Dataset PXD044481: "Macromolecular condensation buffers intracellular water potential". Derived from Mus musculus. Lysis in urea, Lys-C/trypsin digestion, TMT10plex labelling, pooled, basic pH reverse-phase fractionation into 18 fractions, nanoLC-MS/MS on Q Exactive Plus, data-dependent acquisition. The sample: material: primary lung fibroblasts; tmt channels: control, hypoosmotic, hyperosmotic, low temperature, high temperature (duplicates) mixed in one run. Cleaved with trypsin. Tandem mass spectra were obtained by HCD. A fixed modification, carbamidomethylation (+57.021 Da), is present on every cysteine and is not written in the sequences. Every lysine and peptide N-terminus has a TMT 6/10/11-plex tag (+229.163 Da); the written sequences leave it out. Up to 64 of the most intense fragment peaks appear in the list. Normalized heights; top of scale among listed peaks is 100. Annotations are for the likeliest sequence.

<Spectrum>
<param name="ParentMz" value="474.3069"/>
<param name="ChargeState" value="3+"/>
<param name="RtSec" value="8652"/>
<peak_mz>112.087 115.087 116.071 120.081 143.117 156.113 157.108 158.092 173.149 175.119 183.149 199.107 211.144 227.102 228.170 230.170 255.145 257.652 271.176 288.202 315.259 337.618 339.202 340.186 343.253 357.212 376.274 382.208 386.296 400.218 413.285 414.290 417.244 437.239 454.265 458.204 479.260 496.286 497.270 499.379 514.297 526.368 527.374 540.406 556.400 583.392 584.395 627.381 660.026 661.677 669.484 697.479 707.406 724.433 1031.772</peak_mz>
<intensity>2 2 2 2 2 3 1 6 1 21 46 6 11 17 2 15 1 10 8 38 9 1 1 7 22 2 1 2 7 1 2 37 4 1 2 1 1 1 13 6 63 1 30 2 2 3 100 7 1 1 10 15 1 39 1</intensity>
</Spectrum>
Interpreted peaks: 175.12 = y1, 288.20 = y2, 417.24 = y3, 514.30 = y4, 257.65 = y4 2+, 627.38 = y5, 724.43 = y6, 343.25 = b1, 414.29 = b2, 527.37 = b3, 584.40 = b4, 697.48 = b5, 157.11 = y1-H2O, 158.09 = y1-NH3, 271.18 = y2-NH3, 400.22 = y3-NH3, 496.29 = y4-H2O, 497.27 = y4-NH3, 707.41 = y6-NH3, 315.26 = a1, 386.30 = a2, 499.38 = a3, 556.40 = a4, 669.48 = a5, 183.15 = int IP-CO, 199.11 = int PE-CO, 211.14 = int IP, 227.10 = int PE, 340.19 = int LPE, 437.24 = int PLPE, 112.09 = immonium R-NH3, 230.17 = tag ion
Possible sequences: {"LALGIPLPELR": "good", "IALGLPIPEIR": "speculative"}
Leucine and isoleucine cannot be told apart here.
Chemical formula: C64[13C]4H118N15[15N]O16
Calculated mass: 1419.9016 Da
Error: -1.9 ppm
Explained intensity: 94%
Measured neutral mass: 1419.899 Da